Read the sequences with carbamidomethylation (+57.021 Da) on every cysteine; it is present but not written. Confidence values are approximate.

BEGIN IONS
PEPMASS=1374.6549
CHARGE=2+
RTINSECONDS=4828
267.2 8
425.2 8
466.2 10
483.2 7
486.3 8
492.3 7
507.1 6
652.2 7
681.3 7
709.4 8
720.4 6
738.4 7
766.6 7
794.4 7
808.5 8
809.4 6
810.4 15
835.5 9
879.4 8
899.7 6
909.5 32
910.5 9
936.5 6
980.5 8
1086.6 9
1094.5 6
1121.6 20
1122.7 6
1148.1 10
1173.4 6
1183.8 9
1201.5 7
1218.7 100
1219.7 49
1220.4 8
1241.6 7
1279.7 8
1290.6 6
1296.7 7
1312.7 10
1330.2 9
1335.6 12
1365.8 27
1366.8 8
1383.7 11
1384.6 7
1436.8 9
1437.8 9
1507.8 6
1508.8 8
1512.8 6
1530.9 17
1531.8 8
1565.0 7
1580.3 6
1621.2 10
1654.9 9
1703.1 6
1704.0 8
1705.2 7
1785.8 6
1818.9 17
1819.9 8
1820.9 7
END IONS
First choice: FSKEEVDQMFAAFPPDVTGNLDYK
Confidence: very strong, 99%
Modified residues: none; Error: +6.0 ppm; Explained intensity: 55%; Bond coverage: 15 of 23; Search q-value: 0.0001; Protein match: Myosin regulatory light chain 2, ventricular/cardiac muscle isoform (MYL2, P10916); Position in protein: 130-153
Peak assignments: y3 425.2, b4 492.3, y6 709.4, b6 720.4, y7 810.4, b7 835.5, y8 909.5, y8 13C 910.5, b9 1094.5, y10 1121.6, y10 13C 1122.7, y11 1218.7, y11 13C 1219.7, b22++ 1220.4, b10 1241.6, b11 1312.7, b12 1383.7, b12 13C 1384.6, y13 1436.8, y13 13C 1437.8, y14 1507.8, b13-H2O 1512.8, b13 1530.9, b13 13C 1531.8, y15 1654.9, y16 1785.8

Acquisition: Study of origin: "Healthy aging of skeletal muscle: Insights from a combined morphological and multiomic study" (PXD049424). Organism of origin: Homo sapiens. The sample: material: skeletal muscle biopsy; clinical group: healthy (no neuromuscular disorder); extract: whole tissue protein lysate, tryptic digest. The peptides come from proteins digested with trypsin. Note that the data were acquired on Orbitrap Fusion Lumos with HCD fragmentation. Fragment masses are of low resolution, good to about 0.5 m/z.